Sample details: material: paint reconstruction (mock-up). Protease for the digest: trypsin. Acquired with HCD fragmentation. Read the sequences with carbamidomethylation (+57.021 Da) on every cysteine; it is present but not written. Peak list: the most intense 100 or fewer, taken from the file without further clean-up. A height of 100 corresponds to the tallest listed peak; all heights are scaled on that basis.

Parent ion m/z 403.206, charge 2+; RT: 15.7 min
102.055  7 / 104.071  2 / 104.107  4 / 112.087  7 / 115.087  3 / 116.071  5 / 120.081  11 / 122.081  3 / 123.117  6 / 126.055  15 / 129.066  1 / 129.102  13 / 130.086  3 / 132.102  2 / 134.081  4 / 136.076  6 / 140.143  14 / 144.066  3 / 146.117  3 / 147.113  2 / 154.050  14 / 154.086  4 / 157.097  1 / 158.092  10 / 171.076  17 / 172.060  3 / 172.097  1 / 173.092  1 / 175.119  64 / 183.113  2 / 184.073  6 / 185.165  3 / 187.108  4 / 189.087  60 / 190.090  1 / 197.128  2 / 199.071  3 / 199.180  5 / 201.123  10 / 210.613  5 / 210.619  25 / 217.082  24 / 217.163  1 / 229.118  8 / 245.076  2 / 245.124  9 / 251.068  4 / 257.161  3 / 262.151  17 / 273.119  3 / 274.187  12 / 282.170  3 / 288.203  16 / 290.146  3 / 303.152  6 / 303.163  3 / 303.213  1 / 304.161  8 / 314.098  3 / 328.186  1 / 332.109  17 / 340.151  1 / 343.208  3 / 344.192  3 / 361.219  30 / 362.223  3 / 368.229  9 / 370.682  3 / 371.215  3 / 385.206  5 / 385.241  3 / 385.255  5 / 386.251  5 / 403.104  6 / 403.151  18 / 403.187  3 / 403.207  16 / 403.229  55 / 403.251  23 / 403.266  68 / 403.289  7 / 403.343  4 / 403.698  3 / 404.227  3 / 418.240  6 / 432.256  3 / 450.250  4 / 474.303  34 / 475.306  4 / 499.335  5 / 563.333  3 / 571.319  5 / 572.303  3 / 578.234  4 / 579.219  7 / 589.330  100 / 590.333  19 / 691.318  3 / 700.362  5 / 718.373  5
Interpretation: SEDLVSR 99%
Mods: none | Monoisotopic mass: 804.3977 Da | Backbone bonds with an ion: 6 of 6 | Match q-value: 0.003 | Precursor neutral mass: 804.397 Da | Order not shown by the fragments: none
Explained peaks: {"102.055": "immonium E", "112.087": "immonium R-NH3", "158.092": "y1-NH3", "175.119": "y1", "187.108": "int VS", "189.087": "a2", "190.090": "a2 iso1", "199.071": "b2-H2O", "201.123": "int DL-CO", "217.082": "b2", "229.118": "int DL", "245.076": "int ED", "245.124": "y2-NH3", "262.151": "y2", "314.098": "b3-H2O", "328.186": "int DLV", "332.109": "b3", "343.208": "y3-H2O", "344.192": "y3-NH3", "361.219": "y3", "362.223": "y3 iso1", "403.207": "precursor 2+", "474.303": "y4", "475.306": "y4 iso1", "571.319": "y5-H2O", "572.303": "y5-NH3", "589.330": "y5", "590.333": "y5 iso1", "700.362": "y6-H2O", "718.373": "y6"}